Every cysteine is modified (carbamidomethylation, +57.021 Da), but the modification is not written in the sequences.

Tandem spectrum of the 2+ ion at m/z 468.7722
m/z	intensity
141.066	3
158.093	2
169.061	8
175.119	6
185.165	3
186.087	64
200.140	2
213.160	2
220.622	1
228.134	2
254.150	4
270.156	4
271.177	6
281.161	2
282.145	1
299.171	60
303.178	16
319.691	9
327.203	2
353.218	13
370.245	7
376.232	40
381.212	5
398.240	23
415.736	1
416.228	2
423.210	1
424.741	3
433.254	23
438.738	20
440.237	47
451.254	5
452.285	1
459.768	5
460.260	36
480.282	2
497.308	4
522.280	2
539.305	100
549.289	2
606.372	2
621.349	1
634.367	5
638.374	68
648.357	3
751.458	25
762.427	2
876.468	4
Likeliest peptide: ANLVVHQR 99%
PTMs: none; Error: -0.3 ppm; Observed mass: 935.530 Da; Order not shown by the fragments: none
Assigned peaks: 158.093 -> a2; 169.061 -> b2-NH3; 175.119 -> y1; 185.165 -> internal LV-CO; 186.087 -> b2; 200.140 -> internal NL-CO; 213.160 -> internal LV; 228.134 -> internal NL; 270.156 -> y4^2; 271.177 -> a3; 281.161 -> b3-H2O; 282.145 -> b3-NH3; 299.171 -> b3; 303.178 -> y2; 319.691 -> y5^2; 327.203 -> internal NLV; 370.245 -> a4; 376.232 -> y6^2; 381.212 -> b4-NH3; 398.240 -> b4; 423.210 -> y3-NH3; 424.741 -> y7-NH3^2; 433.254 -> y7^2; 440.237 -> y3; 459.768 -> precursor-H2O^2; 460.260 -> precursor-NH3^2; 480.282 -> b5-NH3; 497.308 -> b5; 522.280 -> y4-NH3; 539.305 -> y4; 606.372 -> a6; 621.349 -> y5-NH3; 634.367 -> b6; 638.374 -> y5; 751.458 -> y6; 762.427 -> b7

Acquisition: Conditions of this sample: run type: standard. The peptide ions were fragmented by HCD. Material: synthetic peptides.